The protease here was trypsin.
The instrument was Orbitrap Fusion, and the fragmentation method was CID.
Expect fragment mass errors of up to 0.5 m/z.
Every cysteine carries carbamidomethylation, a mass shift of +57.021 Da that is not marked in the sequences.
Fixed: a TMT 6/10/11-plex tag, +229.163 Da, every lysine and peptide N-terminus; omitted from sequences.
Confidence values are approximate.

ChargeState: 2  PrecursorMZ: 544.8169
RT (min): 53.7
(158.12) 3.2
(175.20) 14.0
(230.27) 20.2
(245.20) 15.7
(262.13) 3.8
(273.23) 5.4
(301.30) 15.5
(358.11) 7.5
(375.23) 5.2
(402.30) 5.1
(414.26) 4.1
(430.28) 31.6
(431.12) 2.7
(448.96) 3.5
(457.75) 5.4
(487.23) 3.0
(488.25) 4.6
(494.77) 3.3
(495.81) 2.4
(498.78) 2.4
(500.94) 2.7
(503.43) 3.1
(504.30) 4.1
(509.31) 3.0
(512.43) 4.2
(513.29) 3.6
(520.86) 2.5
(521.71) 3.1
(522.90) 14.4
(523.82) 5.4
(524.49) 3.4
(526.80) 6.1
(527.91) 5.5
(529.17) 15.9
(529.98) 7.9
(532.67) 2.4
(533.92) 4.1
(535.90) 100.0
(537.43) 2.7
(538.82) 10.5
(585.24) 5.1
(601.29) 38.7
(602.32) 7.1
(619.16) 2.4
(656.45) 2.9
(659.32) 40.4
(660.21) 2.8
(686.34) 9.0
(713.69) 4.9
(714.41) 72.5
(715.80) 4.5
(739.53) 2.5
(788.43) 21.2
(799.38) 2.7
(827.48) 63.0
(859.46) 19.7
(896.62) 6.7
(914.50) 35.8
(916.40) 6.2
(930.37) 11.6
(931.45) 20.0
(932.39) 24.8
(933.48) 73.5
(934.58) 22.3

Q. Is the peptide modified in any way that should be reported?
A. No modifications to list.

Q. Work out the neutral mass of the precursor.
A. The calculation (m/z − 1.00728) × 2 returns 1087.619 Da.

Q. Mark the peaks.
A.
- 175.20: y1
- 262.13: y2
- 375.23: y3
- 488.25: y4
- 659.32: y6
- 788.43: y7
- 301.30: b1
- 430.28: b2
- 487.23: b3
- 601.29: b4
- 714.41: b5
- 827.48: b6
- 914.50: b7
- 158.12: y1-NH3
- 273.23: a1
- 402.30: a2
- 535.90: precursor-H2O^2
- 431.12: b2 iso1
- 660.21: y6 iso1

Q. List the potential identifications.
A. {"AEGNIISR": "99%"}